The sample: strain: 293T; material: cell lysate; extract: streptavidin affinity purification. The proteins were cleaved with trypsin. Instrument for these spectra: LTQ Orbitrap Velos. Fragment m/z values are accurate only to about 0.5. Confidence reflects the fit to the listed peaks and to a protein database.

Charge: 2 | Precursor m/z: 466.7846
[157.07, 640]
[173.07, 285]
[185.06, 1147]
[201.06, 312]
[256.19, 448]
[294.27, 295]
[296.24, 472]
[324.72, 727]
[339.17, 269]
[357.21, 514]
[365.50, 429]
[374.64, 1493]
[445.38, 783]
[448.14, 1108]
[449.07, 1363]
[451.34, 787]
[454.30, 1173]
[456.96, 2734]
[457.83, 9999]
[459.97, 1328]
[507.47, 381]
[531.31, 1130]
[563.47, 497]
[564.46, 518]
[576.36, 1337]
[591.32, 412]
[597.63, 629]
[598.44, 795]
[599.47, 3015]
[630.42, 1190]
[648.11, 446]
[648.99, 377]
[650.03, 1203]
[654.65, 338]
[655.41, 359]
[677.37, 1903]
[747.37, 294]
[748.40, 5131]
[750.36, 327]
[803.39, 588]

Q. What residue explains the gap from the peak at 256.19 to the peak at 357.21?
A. The observed gap, 101.02, agrees with the residue mass of threonine (T), 101.05.

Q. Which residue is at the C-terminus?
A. R (arginine).

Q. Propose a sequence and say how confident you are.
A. ALATNPALR[+6.0201]
Estimated confidence: almost certain

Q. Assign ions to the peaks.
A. 294.27 = y2 | 576.36 = y5 | 677.37 = y6 | 748.40 = y7 | 374.64 = y7++ | 185.06 = b2 | 256.19 = b3 | 357.21 = b4 | 157.07 = a2 | 457.83 = precursor-H2O++

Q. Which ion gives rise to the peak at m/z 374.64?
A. At m/z 374.64: y7++, corresponding to the last 7 residues (ATNPALR), charge 2+.

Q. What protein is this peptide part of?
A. E3 ubiquitin-protein ligase UBR4 (UBR4, Q5T4S7), residues 3889 to 3897.

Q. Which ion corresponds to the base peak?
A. The annotation at m/z 457.83 is precursor-H2O++, which stands for the whole peptide after loss of water.

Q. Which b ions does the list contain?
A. b2, b3 and b4.